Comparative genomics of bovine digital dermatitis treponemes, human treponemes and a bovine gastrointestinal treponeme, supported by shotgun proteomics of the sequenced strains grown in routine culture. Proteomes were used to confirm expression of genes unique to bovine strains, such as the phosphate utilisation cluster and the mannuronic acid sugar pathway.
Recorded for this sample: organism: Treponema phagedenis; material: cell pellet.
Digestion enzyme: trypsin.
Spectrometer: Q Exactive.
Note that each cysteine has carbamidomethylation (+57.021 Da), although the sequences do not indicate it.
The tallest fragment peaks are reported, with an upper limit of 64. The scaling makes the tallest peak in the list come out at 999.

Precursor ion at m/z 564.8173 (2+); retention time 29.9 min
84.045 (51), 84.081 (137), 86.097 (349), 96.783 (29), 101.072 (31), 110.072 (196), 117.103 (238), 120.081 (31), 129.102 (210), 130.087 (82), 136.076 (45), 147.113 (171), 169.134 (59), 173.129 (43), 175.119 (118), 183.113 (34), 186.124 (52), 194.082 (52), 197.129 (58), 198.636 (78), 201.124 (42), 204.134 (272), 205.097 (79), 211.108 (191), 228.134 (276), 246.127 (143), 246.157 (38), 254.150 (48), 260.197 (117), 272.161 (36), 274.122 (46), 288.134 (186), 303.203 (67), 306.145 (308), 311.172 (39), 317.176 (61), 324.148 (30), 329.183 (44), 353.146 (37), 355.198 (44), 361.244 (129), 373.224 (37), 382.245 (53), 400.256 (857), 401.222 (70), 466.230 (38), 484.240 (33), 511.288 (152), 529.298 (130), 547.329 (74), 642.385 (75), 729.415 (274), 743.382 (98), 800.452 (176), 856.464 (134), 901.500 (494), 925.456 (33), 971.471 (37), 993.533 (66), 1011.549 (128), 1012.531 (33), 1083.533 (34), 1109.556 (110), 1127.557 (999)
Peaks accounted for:
- imm(E-H2O), 84.045
- imm(K-NH3), 84.081
- imm(L/I), 86.097
- imm(Q), 101.072
- y1-H2O, 129.102
- y1-NH3, 130.087
- y1, 147.113
- int(PV-CO), 169.134
- int(SI-CO), 173.129
- int(SI-H2O), 183.113
- y2-H2O, 186.124
- int(PV), 197.129
- int(SI), 201.124
- y2, 204.134
- b2-NH3, 211.108
- b2, 228.134
- int(PVG), 254.150
- int(ASI), 272.161
- y3, 303.203
- b3-H2O, 311.172
- b3, 329.183
- y4-H2O, 382.245
- y4, 400.256
- y5-H2O, 511.288
- y5, 529.298
- y6, 642.385
- y7, 729.415
- y8, 800.452
- y9, 901.500
- y10-H2O, 1011.549
- y10-NH3, 1012.531
Call: VQTASIEPVGK [99%]
PTMs: none; Calculated mass: 1127.6186 Da; Mass error: +1.2 ppm; Measured neutral mass: 1127.620 Da; Order not shown by the fragments: V1-Q2